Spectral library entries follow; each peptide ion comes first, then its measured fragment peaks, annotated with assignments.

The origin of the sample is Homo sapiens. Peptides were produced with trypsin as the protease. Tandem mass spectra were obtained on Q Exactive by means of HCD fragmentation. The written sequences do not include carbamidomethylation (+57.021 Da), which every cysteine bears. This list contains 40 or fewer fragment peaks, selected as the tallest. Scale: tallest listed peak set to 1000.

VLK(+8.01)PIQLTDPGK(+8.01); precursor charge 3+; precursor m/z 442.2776
-----
mz=101.071 height=108 ion=Imm-Q
mz=120.081 height=547
mz=129.102 height=312
mz=136.075 height=98
mz=137.103 height=84
mz=137.116 height=672 ion=y1-H2O
mz=143.118 height=65
mz=147.113 height=56
mz=155.081 height=70
mz=155.127 height=192 ion=y1
mz=159.091 height=66
mz=173.128 height=90
mz=175.118 height=103
mz=183.149 height=217
mz=185.055 height=64
mz=185.164 height=280 ion=a2
mz=191.117 height=101
mz=211.143 height=96
mz=212.148 height=283 ion=y2
mz=213.160 height=89 ion=b2
mz=230.077 height=99
mz=230.149 height=90
mz=233.164 height=179
mz=242.149 height=73
mz=250.200 height=55
mz=266.208 height=62
mz=298.138 height=57
mz=309.200 height=1000 ion=y3
mz=339.201 height=172 ion=internal PIQ
mz=344.193 height=67
mz=456.291 height=294
mz=483.297 height=61
mz=483.795 height=80
mz=561.307 height=84
mz=625.302 height=68
mz=638.352 height=57 ion=y6
mz=668.358 height=68 ion=internal PIQLTD
mz=685.433 height=99
mz=804.463 height=71
mz=976.549 height=70 ion=y9
-----
Probability correct: 99%